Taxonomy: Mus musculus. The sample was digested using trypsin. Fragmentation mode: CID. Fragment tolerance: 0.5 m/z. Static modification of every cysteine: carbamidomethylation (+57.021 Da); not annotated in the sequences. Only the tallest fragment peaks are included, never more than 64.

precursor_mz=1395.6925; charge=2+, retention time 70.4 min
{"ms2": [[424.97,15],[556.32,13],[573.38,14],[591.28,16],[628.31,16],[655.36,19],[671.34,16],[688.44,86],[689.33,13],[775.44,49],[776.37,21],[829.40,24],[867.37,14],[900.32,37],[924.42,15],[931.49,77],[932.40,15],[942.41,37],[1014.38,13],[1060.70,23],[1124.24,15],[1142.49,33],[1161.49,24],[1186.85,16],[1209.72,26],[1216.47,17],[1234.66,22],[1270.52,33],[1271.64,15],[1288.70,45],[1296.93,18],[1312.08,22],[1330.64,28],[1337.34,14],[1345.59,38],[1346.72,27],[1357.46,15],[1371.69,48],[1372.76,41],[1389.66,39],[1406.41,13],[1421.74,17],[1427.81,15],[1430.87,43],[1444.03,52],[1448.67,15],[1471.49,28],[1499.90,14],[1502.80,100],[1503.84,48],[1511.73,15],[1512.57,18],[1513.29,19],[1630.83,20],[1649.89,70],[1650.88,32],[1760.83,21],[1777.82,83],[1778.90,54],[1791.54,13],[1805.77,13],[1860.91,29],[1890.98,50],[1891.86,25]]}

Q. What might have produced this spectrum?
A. APGPVDAYEIQFIPMTEGVSPPFTAR, 99%

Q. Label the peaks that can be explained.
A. 1502.80 = y14, 688.44 = y6, 1777.82 = y16, 931.49 = y9, 1649.89 = y15, 1778.90 = y16+i, 1890.98 = y17, 775.44 = y7, 1503.84 = y14+i, 1288.70 = b12, 1389.66 = y13, 900.32 = b9, 1650.88 = y15+i, 1891.86 = y17+i, 1161.49 = y11, 1060.70 = y10, 1234.66 = y22(2+), 776.37 = y7+i, 1760.83 = y16-17, 671.34 = y6-17, 591.28 = y5, 932.40 = y9+i, 573.38 = y5-18, 689.33 = y6+i

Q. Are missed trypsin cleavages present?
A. There are none.

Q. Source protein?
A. Tenascin XB (Tnxb, A0A5F8MPH8), residues 759 to 784; the same sequence is also encoded elsewhere (other genes: 1).

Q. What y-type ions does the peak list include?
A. y5, y6, y7, y9, y10, y11, y13, y14, y15, y16, y17 and y22.

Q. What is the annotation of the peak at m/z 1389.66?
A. m/z 1389.66 is y13: the last 13 residues (PMTEGVSPPFTAR), charge 1+.